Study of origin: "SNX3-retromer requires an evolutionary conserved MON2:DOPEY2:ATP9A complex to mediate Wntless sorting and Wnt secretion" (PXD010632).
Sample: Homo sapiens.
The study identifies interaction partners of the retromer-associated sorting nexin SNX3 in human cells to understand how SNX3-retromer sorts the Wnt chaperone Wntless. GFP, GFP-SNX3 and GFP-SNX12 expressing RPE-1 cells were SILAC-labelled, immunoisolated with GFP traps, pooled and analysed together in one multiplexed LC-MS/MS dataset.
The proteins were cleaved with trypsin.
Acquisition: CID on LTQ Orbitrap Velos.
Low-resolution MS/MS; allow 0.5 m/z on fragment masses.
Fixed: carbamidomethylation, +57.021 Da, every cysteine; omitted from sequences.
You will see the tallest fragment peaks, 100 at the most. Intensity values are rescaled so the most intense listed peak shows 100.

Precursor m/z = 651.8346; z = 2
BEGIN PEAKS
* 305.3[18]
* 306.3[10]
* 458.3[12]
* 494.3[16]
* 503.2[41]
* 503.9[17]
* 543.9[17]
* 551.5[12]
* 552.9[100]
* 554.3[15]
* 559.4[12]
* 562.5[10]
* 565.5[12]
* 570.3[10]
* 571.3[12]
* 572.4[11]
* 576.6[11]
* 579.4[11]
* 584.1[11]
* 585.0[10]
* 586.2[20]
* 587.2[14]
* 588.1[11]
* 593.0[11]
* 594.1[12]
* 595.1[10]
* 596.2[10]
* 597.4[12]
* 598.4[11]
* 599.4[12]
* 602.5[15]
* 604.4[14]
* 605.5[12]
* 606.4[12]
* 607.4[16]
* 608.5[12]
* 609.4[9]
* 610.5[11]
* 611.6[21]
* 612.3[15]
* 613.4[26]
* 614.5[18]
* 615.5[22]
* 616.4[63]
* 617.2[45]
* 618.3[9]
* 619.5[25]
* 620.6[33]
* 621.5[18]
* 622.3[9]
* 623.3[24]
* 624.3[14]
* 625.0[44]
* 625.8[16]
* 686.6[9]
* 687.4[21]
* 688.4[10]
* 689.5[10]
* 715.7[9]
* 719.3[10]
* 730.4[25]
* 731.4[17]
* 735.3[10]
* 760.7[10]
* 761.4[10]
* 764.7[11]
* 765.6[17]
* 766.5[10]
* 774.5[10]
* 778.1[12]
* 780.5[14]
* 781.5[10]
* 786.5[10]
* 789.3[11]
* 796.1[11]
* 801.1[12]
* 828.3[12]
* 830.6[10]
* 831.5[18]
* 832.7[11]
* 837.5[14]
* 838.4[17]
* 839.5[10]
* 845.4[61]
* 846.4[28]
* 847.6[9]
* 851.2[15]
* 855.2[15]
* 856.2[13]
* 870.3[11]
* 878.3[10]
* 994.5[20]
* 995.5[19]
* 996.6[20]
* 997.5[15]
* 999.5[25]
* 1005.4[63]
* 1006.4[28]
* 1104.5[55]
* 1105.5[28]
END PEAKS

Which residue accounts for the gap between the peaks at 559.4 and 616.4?
The separation is 57.0, consistent with glycine (G) at residue mass 57.0.

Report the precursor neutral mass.
1301.655 Da, obtained as 2 × (m/z − 1.00728).

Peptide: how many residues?
Residue count: 12.

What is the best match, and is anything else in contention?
{"VVVCDNGTGFVK[Label:13C(6)15N(2)]": "firm, 99%"}

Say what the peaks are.
458.3 -> y4 or b4, 503.2 -> y9^2+, 552.9 -> y10^2+, 559.4 -> y5, 616.4 -> y6, 730.4 -> y7, 845.4 -> y8, 846.4 -> y8 isotope, 1005.4 -> y9, 1006.4 -> y9 isotope, 1104.5 -> y10, 1105.5 -> y10 isotope

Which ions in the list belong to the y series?
y5, y6, y7, y8, y9 and y10.

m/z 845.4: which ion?
At m/z 845.4: y8, corresponding to the last 8 residues (DNGTGFVK), charge 1+.